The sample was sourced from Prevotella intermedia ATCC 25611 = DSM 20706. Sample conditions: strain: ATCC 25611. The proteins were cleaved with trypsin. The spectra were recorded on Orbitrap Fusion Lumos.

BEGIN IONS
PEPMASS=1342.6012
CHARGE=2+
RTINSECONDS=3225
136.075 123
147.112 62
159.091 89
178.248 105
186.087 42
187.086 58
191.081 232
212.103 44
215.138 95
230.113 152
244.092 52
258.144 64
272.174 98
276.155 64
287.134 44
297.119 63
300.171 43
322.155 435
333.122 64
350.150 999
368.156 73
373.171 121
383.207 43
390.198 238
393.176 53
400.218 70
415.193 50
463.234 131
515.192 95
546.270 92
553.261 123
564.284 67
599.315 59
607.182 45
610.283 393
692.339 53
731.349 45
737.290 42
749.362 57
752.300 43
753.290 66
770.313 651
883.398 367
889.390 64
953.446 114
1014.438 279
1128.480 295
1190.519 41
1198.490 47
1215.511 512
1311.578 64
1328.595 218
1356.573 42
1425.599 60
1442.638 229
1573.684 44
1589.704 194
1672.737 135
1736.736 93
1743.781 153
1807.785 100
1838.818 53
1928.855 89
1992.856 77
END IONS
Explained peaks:
| m/z | ion |
|---|---|
| 147.11 | y1 +K |
| 276.16 | y2 +E |
| 390.20 | y3 +N |
| 553.26 | y4 +Y |
| 610.28 | y5 +G |
| 770.31 | y6 +C[+57.0215] |
| 883.40 | y7 +L |
| 1014.44 | y8 +M |
| 1128.48 | y9 +N |
| 1215.51 | y10 +S |
| 1328.60 | y11 +L |
| 1442.64 | y12 +N |
| 1589.70 | y13 +F |
| 1736.74 | y14 +M[+15.9949] |
| 1807.79 | y15 +A |
| 1992.86 | y17 +GQ |
| 350.15 | b2 +YW |
| 463.23 | b3 +I |
| 564.28 | b4 +T |
| 692.34 | b5 +Q |
| 749.36 | b6 +G |
| 258.14 | y2-H2O |
| 373.17 | y3-NH3 |
| 752.30 | y6-H2O |
| 753.29 | y6-NH3 |
| 1198.49 | y10-NH3 |
| 1311.58 | y11-NH3 |
| 1672.74 | y14-CH4SO |
| 1743.78 | y15-CH4SO |
| 1928.86 | y17-CH4SO |
| 546.27 | b4-H2O |
| 731.35 | b6-H2O |
| 322.16 | a2 |
| 186.09 | internal-QG |
| 212.10 | internal-TQ-H2O |
| 215.14 | internal-IT |
| 230.11 | internal-TQ |
| 244.09 | internal-NE |
| 272.17 | internal-WI-CO |
| 287.13 | internal-TQG |
| 300.17 | internal-WI |
| 333.12 | internal-SNM |
| 400.22 | internal-ITQG |
| 415.19 | internal-TQGQ |
| 136.08 | Y immonium |
| 159.09 | W immonium |
Candidate peptides: {"YWITQGQAM[+15.9949]FNLSNMLC[+57.0215]GYNEK": 0.99}
Mods: oxidation on M9 and carbamidomethylation on C17 | Formula: C118H174N30O36S3 | Intensity explained: 85% | Bonds covered: 20 of 21 | Precursor neutral mass: 2683.188 Da | Order taken from the database: Y1-W2